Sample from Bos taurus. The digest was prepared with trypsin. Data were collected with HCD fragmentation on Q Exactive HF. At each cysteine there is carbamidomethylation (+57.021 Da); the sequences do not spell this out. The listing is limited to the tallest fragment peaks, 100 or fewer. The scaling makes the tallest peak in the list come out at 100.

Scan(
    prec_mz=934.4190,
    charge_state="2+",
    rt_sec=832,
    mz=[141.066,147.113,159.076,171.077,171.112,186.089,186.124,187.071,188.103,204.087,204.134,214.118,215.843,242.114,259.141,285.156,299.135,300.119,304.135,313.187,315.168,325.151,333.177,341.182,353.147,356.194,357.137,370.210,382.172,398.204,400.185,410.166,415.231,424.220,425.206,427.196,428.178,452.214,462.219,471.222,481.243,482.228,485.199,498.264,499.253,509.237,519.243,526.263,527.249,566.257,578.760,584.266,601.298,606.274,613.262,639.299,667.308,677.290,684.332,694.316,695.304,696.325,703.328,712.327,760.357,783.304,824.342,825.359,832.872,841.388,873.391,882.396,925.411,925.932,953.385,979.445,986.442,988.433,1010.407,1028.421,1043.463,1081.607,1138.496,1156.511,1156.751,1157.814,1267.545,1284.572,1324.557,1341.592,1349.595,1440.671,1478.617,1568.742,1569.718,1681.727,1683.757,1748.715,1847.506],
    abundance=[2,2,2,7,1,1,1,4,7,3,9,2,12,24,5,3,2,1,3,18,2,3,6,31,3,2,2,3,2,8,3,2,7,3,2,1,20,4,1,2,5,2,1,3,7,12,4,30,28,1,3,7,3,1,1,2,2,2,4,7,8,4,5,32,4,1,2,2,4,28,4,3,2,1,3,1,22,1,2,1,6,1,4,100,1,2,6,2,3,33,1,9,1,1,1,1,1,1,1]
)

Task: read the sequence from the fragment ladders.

Precursor record: m/z 934.4190 | charge 2+ | neutral mass 1866.823 Da.

y series (read from the C-terminus; start 19.018, water plus a proton):
y1 147.113: +128.095 = K
y2 204.134: +57.021 = G
y3 333.177: +129.043 = E
y4 462.219: +129.042 = E
y5 519.243: +57.024 = G
y6 606.274: +87.031 = S
y7 703.328: +97.054 = P
y8 760.357: +57.029 = G
y9 873.391: +113.034 = P(+15.99)
y10 986.442: +113.051 = P(+15.99)
y11 1043.463: +57.021 = G
y12 1156.511: +113.048 = P(+15.99)
y13 1284.572: +128.061 = Q
y14 1341.592: +57.020 = G
y15 1440.671: +99.079 = V
What remains between the final y ion and the whole peptide (MH+)? 427.16 = a stretch that the mass alone does not identify

b series | from N-terminus | start H+ (1.007):
b(n) 187.071: +186.064 = tentatively W, or A + D, or E + G, order unknown
b(n) 300.119: +113.048 = P(+15.99)
b(n) 357.137: +57.018 = G
b(n) 428.178: +71.041 = A
b(n) 527.249: +99.071 = V
b(n) 584.266: +57.017 = G
b(n) 712.327: +128.061 = Q
b(n) 882.396: +170.069 = a stretch that the mass alone does not identify
b(n) 1349.595: +467.199 = a stretch that the mass alone does not identify

That gives [186.064]P(ox)GAVGQP(ox)GP(ox)P(ox)GPSGEEGK; these steps do not settle the rest.

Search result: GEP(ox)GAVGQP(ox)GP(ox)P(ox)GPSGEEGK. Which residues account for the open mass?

GE accounts for the 186.064 gap (calc. 186.064).
Calculated mass 1866.823 Da; observed 1866.823 Da.

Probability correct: 0.90
What each peak is:
1156.511 y12
1341.592 y14
712.327 b8
341.182 internal P(ox)GAV
526.263 internal P(ox)GAVGQ
527.249 b6
841.388 y18++
242.114 internal QP(ox)
986.442 y10
428.178 b5
509.237 b6-H2O
1440.671 y15
204.134 y2
695.304 b8-NH3
398.204 internal VGQP(ox)
499.253 a6
694.316 b8-H2O
584.266 b7
171.077 internal P(ox)G
333.177 y3
1267.545 y13-NH3
1043.463 y11
703.328 y7
760.357 y8
187.071 b2
1138.496 y12-H2O
873.391 y9
832.872 y18-NH3++
684.332 a8
519.243 y5
285.156 internal VGQ
400.185 a5
1324.557 y14-NH3
578.760 y12++
882.396 b10
315.168 y3-H2O
299.135 internal GQP(ox)
925.411 precursor-H2O++
410.166 b5-H2O
357.137 b4
214.118 internal QP(ox)-CO
1284.572 y13
356.194 internal AVGQ
147.113 y1
159.076 a2
300.119 b3
186.089 internal GQ
1349.595 b15
462.219 y4
566.257 b7-H2O
186.124 y2-H2O
171.112 internal AV
606.274 y6